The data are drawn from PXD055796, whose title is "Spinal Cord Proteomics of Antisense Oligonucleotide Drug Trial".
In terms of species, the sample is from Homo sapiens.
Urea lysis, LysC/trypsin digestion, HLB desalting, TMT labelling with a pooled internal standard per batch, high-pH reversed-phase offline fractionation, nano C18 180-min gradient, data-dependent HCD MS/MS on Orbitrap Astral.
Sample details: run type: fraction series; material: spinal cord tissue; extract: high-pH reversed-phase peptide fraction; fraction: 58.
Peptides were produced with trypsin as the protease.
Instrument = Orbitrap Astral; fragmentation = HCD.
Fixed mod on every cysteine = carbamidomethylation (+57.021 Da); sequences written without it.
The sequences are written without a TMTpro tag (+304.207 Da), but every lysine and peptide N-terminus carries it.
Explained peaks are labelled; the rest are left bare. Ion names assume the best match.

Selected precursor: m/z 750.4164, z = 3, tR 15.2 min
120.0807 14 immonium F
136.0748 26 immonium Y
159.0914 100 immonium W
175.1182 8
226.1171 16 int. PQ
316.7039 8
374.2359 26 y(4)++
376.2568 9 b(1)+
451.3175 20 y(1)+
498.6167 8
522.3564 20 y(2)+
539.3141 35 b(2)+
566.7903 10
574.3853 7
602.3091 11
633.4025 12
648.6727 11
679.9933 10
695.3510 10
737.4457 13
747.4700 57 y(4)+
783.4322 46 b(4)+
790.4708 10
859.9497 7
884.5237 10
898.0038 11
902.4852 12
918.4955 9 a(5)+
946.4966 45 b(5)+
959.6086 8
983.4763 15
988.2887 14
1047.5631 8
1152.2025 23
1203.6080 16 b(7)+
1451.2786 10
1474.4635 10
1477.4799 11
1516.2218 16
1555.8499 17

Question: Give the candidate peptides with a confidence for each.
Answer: AYPFYWAWLPQAK
Reliability: confident

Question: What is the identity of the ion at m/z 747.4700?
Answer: For m/z 747.4700, the assignment is y(4)+: the last 4 residues (PQAK), charge 1+.